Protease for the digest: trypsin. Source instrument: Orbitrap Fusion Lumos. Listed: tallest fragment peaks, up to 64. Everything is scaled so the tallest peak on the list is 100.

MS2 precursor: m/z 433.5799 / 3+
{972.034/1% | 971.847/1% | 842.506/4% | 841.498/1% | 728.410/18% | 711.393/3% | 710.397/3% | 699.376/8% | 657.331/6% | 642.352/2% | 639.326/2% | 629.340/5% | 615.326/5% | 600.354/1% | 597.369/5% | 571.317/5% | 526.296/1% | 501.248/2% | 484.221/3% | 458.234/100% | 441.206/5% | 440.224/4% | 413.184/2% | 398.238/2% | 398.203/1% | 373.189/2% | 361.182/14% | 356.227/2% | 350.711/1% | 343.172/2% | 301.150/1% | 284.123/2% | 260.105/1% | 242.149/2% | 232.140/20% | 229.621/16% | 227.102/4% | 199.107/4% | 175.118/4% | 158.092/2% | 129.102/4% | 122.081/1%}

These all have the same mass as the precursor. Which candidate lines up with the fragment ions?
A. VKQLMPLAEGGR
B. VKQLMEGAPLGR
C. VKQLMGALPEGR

Selected: C, VKQLMGALPEGR. b and y ions matched in the spectrum: 5 for A, 5 for B and 12 for C.

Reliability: 99%
Labelled peaks: 175.118 [y(1)+ +R]; 232.140 [y(2)+ +G]; 361.182 [y(3)+ +E]; 458.234 [y(4)+ +P]; 229.621 [y(4)++]; 571.317 [y(5)+ +L]; 642.352 [y(6)+ +A]; 699.376 [y(7)+ +G]; 356.227 [b(3)+ +VKQ]; 600.354 [b(5)+ +LM]; 728.410 [b(7)+ +GA]; 841.498 [b(8)+ +L]; 158.092 [y(1)-NH3+]; 343.172 [y(3)-H2O+]; 440.224 [y(4)-H2O+]; 441.206 [y(4)-NH3+]; 710.397 [b(7)-H2O+]; 199.107 [PE-CO internal]; 227.102 [PE internal]; 242.149 [QL internal]; 260.105 [MGA internal]; 284.123 [PEG internal]; 373.189 [QLM internal]